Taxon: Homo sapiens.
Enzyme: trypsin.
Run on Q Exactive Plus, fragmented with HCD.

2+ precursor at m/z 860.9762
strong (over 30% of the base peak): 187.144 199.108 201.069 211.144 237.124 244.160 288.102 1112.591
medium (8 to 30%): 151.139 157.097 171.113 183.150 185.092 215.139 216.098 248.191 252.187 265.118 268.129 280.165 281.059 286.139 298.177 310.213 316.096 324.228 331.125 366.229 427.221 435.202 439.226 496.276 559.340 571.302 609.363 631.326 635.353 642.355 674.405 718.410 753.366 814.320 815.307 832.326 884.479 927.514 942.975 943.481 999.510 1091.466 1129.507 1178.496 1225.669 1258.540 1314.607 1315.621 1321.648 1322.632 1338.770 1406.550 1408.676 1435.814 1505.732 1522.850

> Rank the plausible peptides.
TPSPLILDQNYINTK[+4.0251]
Confidence: 0.99

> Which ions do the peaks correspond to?
151.139 (y1), 171.113 (a2), 199.108 (b2), 252.187 (y2), 268.129 (b3-H2O), 280.165 (int. SPL-H2O), 286.139 (b3), 298.177 (int. SPL), 324.228 (int. PLI), 366.229 (y3), 496.276 (b5), 609.363 (b6), 718.410 (y12++), 884.479 (y7), 999.510 (y8), 1112.591 (y9), 1225.669 (y10), 1338.770 (y11), 1435.814 (y12), 1522.850 (y13)

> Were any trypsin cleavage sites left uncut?
The peptide contains none.

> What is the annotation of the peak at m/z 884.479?
At m/z 884.479 the ion is y7, which denotes the last 7 residues (QNYINTK), charge 1+.